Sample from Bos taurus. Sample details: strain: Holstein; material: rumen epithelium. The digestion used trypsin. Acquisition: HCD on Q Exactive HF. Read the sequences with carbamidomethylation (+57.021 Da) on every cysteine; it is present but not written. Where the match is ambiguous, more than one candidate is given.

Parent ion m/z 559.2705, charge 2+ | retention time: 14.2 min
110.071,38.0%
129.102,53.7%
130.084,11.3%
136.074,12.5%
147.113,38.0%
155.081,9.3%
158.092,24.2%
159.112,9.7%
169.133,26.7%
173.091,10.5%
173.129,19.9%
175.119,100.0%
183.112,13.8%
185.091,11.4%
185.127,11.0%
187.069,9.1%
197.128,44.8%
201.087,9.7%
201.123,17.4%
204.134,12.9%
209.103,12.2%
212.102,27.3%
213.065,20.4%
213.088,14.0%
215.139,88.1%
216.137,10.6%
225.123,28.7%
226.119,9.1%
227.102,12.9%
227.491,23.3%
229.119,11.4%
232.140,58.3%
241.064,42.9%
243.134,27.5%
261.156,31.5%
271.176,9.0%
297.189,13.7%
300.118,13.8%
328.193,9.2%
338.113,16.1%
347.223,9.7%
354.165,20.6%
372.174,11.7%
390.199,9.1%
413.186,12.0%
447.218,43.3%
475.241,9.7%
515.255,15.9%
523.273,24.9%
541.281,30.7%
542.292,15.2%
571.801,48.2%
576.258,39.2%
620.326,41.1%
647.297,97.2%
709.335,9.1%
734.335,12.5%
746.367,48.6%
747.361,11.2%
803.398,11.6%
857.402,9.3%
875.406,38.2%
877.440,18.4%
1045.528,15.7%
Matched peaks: [(147.113, "y1"), (204.134, "y2"), (261.156, "y3"), (390.199, "y4"), (447.218, "y5"), (576.258, "y6"), (647.297, "y7"), (746.367, "y8"), (875.406, "y9"), (243.134, "b2"), (372.174, "b3"), (129.102, "y1-H2O"), (130.084, "y1-NH3"), (225.123, "b2-H2O"), (354.165, "b3-H2O"), (215.139, "a2")]
Peptide candidates:
#1 ELEVAEGEGGK (near certain, 99%)
Monoisotopic mass: 1116.5299 Da
Mass error: -3.1 ppm
Matched intensity: 38%
Backbone bonds with an ion: 9 of 10
From protein: Hsp90 co-chaperone Cdc37 (CDC37, Q5EAC6)
Species: Bos taurus
Residues whose order the peaks leave open: E1-L2